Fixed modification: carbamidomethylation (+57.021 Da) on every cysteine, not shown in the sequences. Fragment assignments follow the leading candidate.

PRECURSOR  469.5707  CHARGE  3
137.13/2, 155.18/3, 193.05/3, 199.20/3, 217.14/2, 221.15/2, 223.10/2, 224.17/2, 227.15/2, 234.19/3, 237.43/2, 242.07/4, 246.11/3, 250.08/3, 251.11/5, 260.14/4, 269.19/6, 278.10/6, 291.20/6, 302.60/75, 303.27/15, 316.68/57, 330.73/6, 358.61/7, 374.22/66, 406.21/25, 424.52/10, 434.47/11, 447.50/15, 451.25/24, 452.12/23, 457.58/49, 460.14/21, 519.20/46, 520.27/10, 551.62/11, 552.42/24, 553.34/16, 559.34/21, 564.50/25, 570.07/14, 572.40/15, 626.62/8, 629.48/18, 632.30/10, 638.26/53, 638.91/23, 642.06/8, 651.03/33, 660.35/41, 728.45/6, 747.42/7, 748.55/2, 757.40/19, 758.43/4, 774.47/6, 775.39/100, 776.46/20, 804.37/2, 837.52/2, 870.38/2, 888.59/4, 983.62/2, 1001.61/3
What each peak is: 155.18 -> y1 | 559.34 -> y4 | 660.35 -> y5 | 330.73 -> y5²⁺ | 775.39 -> y6 | 888.59 -> y7 | 1001.61 -> y8 | 570.07 -> y9²⁺ | 638.26 -> y10²⁺ | 269.19 -> b2 | 406.21 -> b3 | 519.20 -> b4 | 260.14 -> b4²⁺ | 632.30 -> b5 | 316.68 -> b5²⁺ | 747.42 -> b6 | 374.22 -> b6²⁺ | 626.62 -> b10²⁺ | 137.13 -> y1-H2O | 757.40 -> y6-H2O | 629.48 -> y10-H2O²⁺ | 251.11 -> b2-H2O | 520.27 -> b4+i | 748.55 -> b6+i | 758.43 -> y6-H2O+i | 776.46 -> y6+i
Best match: MHHLIDTEQFK(+8.01)
Estimated confidence: 99%
Not ruled out: none close
Modifications: a heavy SILAC label on K11 | Elemental formula: C56[13C]6H95N15[15N]2O18S | Mass error: -0.1 ppm | Backbone bonds with an ion: 8 of 10 | Taxon: Staphylococcus aureus

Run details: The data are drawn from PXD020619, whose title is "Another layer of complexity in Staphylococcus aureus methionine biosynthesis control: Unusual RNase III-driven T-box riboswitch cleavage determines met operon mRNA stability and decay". The sample was prepared from Staphylococcus aureus subsp. aureus str. Newman. Enzyme: trypsin. Fragments were measured at unit resolution, so match them within 0.5 m/z.